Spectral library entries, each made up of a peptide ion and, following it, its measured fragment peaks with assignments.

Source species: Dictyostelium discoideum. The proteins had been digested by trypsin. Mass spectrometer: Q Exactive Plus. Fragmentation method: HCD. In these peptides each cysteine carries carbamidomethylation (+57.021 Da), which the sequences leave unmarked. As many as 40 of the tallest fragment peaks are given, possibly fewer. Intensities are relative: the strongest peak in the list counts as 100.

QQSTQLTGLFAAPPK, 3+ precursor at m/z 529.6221
129.07   8
129.10   17 y1-H2O
130.09   8 y1-NH3
136.08   6
143.12   6
147.11   14 y1
173.13   9
187.14   17 int(LT-CO)
199.18   7
215.14   11 int(LT)
219.11   7 int(FA)
226.15   6 y2-H2O
227.18   6
240.10   17 b2-NH3
244.17   34 y2
315.68   6 y6++
341.22   100 y3
343.68   6
385.20   9
392.16   6
410.16   7
412.26   21 y4
413.71   12
415.27   10
479.25   9
483.29   20 y5
517.95   6
523.00   8
552.79   6
555.25   12 b5-H2O
569.40   10
573.26   19 b5
615.41   11
630.36   38 y6
686.34   8 b6
743.45   7 y7
800.47   27 y8
844.42   12 b8
901.52   14 y9
957.50   7 b9
Match confidence: confident, 99%

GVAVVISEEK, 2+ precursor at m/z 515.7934
129.10   100 a2
130.09   12 y1-NH3
136.08   11
143.12   39 int(VA-CO)
147.11   21 y1
157.10   61 b2
171.11   28 int(VA)
173.13   21 int(IS-CO)
175.12   21
183.11   13 int(IS-H2O)
185.17   12
201.12   14 int(IS)
217.08   9 int(SE)
228.13   69 b3
258.15   18 y2-H2O
270.18   9 int(VAV)
276.15   11 y2
299.21   17 a4
304.03   7
312.15   13
327.20   29 b4
346.13   7 int(SEE)
402.24   12
405.20   8 y3
412.75   13
421.76   7
426.27   11 b5
437.75   7 y8++
472.29   19
492.23   34 y4
498.03   9
531.29   15
605.31   43 y5
630.36   9
672.41   14
688.40   8
704.38   75 y6
770.41   8
803.45   25 y7
874.49   47 y8
Match confidence: confident, 99%

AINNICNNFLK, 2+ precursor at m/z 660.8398
129.10   30 y1-H2O
130.09   22 y1-NH3
136.08   13
147.11   34 y1
157.13   94 a2
175.12   18
178.05   26
184.07   12
185.13   35 b2
210.03   20
212.07   15
228.13   13 int(IN)
229.09   37 int(NN)
260.20   19 y2
275.08   13 int(CN)
299.17   21 b3
342.18   10 int(INN)
389.12   18 int(CNN)
396.19   15 b4-NH3
402.29   12
407.27   13 y3
413.21   21 b4
414.27   15
419.76   20
481.28   10
509.28   13 b5-NH3
521.31   10 y4
526.30   29 b5
536.20   10 int(CNNF)
560.27   12 y9-NH3++
568.78   33 y9++
635.35   15 y5
652.33   23 prec-NH3++
793.39   13
795.38   100 y6
814.38   10
908.46   20 y7
1022.51   20 y8
1119.52   11 y9-NH3
1136.55   30 y9
Match confidence: confident, 99%

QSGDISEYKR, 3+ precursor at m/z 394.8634
126.06   43
129.10   83
130.09   26
136.08   66 Imm-Y
143.12   10
147.11   36
155.12   10
171.08   26
175.12   93 y1
181.06   18
183.11   20 int(IS-H2O)
199.07   30 b2-NH3
200.14   63
201.03   10
201.12   26 int(IS)
217.08   16 int(SE)
228.14   16
240.13   10
258.14   21
260.09   11 int(SGD)
303.21   100 y2
341.68   58 y5++
343.14   23
370.14   47 b4-H2O
388.86   71 prec-H2O+++
398.22   25 y6++
418.24   54
466.28   48 y3
483.22   10 b5-H2O
484.25   46 y8++
526.25   27
527.76   10 y9++
544.24   34
559.32   28
560.32   61
583.28   9
595.32   21 y4
660.37   10
682.35   74 y5
683.38   44
Match confidence: confident, 99%